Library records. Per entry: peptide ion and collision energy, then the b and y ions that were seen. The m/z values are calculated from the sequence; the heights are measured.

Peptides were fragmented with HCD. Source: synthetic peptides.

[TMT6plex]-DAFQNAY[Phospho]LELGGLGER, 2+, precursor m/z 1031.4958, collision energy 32
175.119:0.51 y1
304.162:0.07 y2
345.197:1.00 b1
361.183:0.20 y3
416.234:0.53 b2
474.267:0.09 y4
531.289:0.17 y5
563.303:0.49 b3
588.310:0.32 y6
691.361:0.45 b4
701.394:0.42 y7
805.404:0.28 b5
830.437:0.16 y8
876.441:0.24 b6
943.521:0.14 y9
1119.471:0.19 b7
1186.550:0.11 y10
1232.555:0.11 b8
1257.588:0.13 y11
1361.598:0.21 b9
1371.630:0.17 y12
1474.682:0.08 b10
1531.703:0.05 b11
1646.757:0.10 y14
1701.809:0.04 b13
1717.795:0.10 y15
1887.873:0.07 b15

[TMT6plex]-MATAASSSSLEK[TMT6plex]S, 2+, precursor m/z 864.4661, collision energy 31
361.211:1.00 b1
432.248:0.72 b2
463.308:0.62 y2
533.295:0.68 b3
592.350:0.32 y3
604.333:0.60 b4
675.370:0.58 b5
705.434:0.11 y4
762.402:0.28 b6
792.466:0.23 y5
811.945:0.98 b12++
849.434:0.22 b7
879.498:0.26 y6
936.466:0.10 b8
966.531:0.21 y7
1023.498:0.10 b9
1053.562:0.38 y8
1124.600:0.33 y9
1136.582:0.08 b10
1195.637:0.22 y10
1265.625:0.17 b11
1296.684:0.23 y11
1367.722:0.22 y12

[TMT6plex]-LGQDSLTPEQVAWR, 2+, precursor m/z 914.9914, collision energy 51
175.119:0.67 y1
343.254:0.49 b1
361.198:0.11 y2
400.276:0.29 b2
432.235:0.09 y3
528.334:0.22 b3
531.304:0.04 y4
643.361:1.00 b4
659.362:0.06 y5
730.393:0.46 b5
843.477:0.12 b6
885.458:0.03 y7
944.525:0.04 b7

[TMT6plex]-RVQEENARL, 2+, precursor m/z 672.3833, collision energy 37
359.240:0.13 y3
386.271:0.61 b1
436.245:0.13 b5++
473.283:0.54 y4
485.340:0.10 b2
493.267:0.37 b6++
528.785:0.21 b7++
602.326:0.38 y5
606.836:1.00 b8++
742.441:0.46 b4
871.484:0.39 b5
958.495:0.56 y8
985.526:0.19 b6
1056.564:0.26 b7

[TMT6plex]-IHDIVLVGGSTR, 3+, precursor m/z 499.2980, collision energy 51
175.119:0.22 y1
240.660:0.69 b2++
276.167:0.04 y2
298.174:0.73 b3++
343.254:0.76 b1
354.716:0.02 b4++
420.220:0.04 y4
477.242:0.29 y5
480.313:0.29 b2
576.310:0.16 y6
577.320:0.05 y11++
595.340:1.00 b3
689.394:0.09 y7
708.424:0.07 b4
788.462:0.02 y8
807.493:0.01 b5

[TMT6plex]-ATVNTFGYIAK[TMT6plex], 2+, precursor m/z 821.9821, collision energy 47
301.207:1.00 b1
376.276:0.33 y1
402.255:0.84 b2
447.313:0.28 y2
501.323:0.23 b3
560.397:0.08 y3
615.366:0.28 b4
716.414:0.12 b5
723.460:0.03 y4
780.482:0.04 y5
863.482:0.05 b6
920.504:0.09 b7
927.550:0.01 y6
1083.567:0.02 b8

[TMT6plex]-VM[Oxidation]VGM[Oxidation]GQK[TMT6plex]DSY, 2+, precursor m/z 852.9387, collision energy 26
329.239:0.23 b1
476.274:0.15 b2
575.342:0.08 b3
661.372:0.08 b8++
718.886:1.00 b9++
762.402:0.15 b10++
926.478:0.08 y6
1130.535:0.15 y8
1376.639:0.08 y10

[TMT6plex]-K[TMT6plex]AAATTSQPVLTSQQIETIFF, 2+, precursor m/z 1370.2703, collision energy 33
313.155:0.13 y2
587.428:0.16 b1
707.427:0.59 b10++
729.502:0.12 b3
763.969:0.57 b11++
800.539:0.15 b4
814.493:0.45 b12++
858.009:0.11 b13++
901.587:0.13 b5
922.038:0.35 b14++
986.067:0.97 b15++
1002.635:0.12 b6
1042.609:0.49 b16++
1089.667:0.16 b7
1107.131:0.46 b17++
1157.655:0.31 b18++
1214.197:0.04 b19++
1217.725:1.00 b8
1314.778:0.03 b9
1413.847:0.35 b10
1526.931:0.25 b11
1627.978:0.09 b12
1715.010:0.02 b13

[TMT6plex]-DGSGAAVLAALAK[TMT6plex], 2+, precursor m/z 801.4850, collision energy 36
345.197:1.00 b1
376.276:0.27 y1
402.219:0.03 b2
447.313:0.24 y2
489.251:0.03 b3
546.272:0.03 b4
560.397:0.15 y3
617.309:0.09 b5
631.434:0.14 y4
688.346:0.16 b6
702.471:0.13 y5
787.415:0.19 b7
815.555:0.13 y6
900.499:0.10 b8
914.624:0.04 y7
971.536:0.08 b9
985.661:0.03 y8
1042.573:0.08 b10
1113.719:0.01 y10
1155.657:0.04 b11
1226.694:0.03 b12
1257.773:0.14 y12

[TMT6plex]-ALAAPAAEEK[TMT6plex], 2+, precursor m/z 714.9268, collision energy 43
301.207:0.86 b1
376.276:0.35 y1
414.291:0.82 b2
437.248:0.02 y6++
485.328:1.00 b3
505.318:0.24 y2
556.366:0.46 b4
634.361:0.11 y3
653.418:0.02 b5
705.398:0.12 y4
724.456:0.06 b6
776.435:0.07 y5
795.493:0.04 b7
873.488:0.39 y6
924.535:0.03 b8
944.525:0.09 y7
1015.562:0.07 y8
1053.578:0.01 b9
1128.646:0.04 y9

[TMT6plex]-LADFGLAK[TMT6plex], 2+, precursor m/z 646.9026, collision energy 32
343.254:0.58 b1
376.276:0.41 y1
414.291:0.24 b2
447.313:0.22 y2
529.318:1.00 b3
560.397:0.07 y3
617.418:0.23 y4
676.387:0.11 b4
733.408:0.09 b5
764.487:0.40 y5
846.492:0.10 b6
879.514:0.11 y6
917.529:0.05 b7
950.551:0.16 y7

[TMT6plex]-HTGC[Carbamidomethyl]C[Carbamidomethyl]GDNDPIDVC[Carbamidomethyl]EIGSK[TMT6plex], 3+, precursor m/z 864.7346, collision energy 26
376.276:0.37 y1
461.747:0.05 y6++
463.308:0.24 y2
511.281:0.04 y7++
520.329:0.97 y3
623.743:0.73 b9++
633.413:0.43 y4
672.269:0.28 b10++
673.863:0.18 y10++
728.811:0.21 b11++
762.456:0.29 y5
786.324:1.00 b12++
835.859:0.25 b13++
915.874:0.08 b14++
922.487:0.56 y6
980.395:0.29 b15++
1017.408:0.10 b7
1021.555:0.19 y7
1136.582:0.28 y8
1246.478:0.42 b9
1346.719:0.11 y10